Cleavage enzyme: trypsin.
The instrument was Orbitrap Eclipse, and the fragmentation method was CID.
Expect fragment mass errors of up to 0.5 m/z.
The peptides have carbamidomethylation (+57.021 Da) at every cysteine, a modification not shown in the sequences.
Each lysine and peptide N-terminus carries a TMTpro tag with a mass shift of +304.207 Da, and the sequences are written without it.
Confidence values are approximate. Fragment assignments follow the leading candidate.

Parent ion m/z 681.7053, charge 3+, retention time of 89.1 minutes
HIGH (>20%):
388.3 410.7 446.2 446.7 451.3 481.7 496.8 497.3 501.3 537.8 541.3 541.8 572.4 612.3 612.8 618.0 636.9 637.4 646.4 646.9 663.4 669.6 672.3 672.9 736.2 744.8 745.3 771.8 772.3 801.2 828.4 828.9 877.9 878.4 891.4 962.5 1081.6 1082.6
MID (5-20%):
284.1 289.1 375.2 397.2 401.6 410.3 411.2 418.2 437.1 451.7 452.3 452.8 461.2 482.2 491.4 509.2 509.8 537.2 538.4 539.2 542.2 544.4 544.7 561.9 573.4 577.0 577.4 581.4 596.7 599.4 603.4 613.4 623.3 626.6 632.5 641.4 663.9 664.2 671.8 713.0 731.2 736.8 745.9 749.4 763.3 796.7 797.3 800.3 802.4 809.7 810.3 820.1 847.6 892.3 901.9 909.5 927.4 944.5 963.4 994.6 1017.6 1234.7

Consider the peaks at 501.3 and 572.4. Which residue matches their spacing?
Delta = 71.1; match: alanine (A) (residue mass 71.0).

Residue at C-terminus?
R, that is, arginine.

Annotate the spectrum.
y2 +NR (289.1), y3 +V (388.3), y4 +I (501.3), y5 +A (572.4), y10 (1081.6), y10++ (541.3), y11++ +A (577.0), y12++ +A (612.3), b4 (749.4), b6 +AA (891.4), b7 +A (962.5), b10++ +PGE (623.3), b12++ +LL (736.2), b13++ +A (771.8), b14++ +I (828.4), b15++ +V (877.9), b7-H2O (944.5), y5 M+1 (573.4), b6 M+1 (892.3), b7 M+1 (963.4), y10 M+1 (1082.6)

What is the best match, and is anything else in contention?
1) DAEEAAAPGELLAIVNR	secure